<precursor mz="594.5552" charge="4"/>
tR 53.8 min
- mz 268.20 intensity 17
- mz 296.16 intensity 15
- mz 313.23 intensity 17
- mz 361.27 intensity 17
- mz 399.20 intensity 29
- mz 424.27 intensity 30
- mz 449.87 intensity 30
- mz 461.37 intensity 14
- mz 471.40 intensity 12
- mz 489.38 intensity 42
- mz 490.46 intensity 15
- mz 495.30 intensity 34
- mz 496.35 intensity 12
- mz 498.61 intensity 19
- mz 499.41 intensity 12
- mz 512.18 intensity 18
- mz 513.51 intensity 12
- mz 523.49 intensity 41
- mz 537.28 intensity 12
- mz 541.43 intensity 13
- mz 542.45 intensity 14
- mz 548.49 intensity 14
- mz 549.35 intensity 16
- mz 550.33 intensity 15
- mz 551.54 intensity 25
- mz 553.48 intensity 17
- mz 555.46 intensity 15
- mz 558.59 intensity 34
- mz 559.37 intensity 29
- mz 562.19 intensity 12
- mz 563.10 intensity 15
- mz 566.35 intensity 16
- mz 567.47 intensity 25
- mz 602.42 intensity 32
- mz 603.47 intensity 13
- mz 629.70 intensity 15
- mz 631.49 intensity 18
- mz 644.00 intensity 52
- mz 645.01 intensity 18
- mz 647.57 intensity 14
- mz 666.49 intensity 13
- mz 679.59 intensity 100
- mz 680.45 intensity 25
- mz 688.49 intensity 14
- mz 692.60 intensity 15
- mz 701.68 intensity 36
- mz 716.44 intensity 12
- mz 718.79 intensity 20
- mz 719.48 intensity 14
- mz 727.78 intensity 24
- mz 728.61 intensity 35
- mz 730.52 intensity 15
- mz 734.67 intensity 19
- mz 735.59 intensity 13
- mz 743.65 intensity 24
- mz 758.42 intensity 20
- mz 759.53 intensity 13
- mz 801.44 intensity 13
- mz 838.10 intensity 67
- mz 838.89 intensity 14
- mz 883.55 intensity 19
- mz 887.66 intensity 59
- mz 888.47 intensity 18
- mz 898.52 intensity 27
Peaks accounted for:
y3 +SVR	361.27
y4 +Q	489.38
y5 +L	602.42
y7 +GV	758.42
b4	399.20
b16++	838.10
b17++ +V	887.66
y6 or b20+++	701.68
y4 13C	490.46
y5 13C	603.47
Top hit: FHGGSKPDLADLDTYGVLQSVR, probability 99%
Mass error: -0.0 ppm
Bonds covered: 6 of 21
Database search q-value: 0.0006
Protein: Glutaredoxin domain-containing protein (TCDM_06702, V5DC17)
Protein positions: 285-306
Residues the ladder does not order: F1-G4, S5-Y15, S20-R22

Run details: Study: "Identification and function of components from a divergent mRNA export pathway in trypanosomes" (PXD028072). Taxon: Trypanosoma cruzi Dm28c. Sample details: strain: Dm28c; treatment: pull-down bait TcSub2. The proteins were cleaved with trypsin. Note that the instrument was LTQ Orbitrap XL ETD. Fragment tolerance: 0.5 m/z.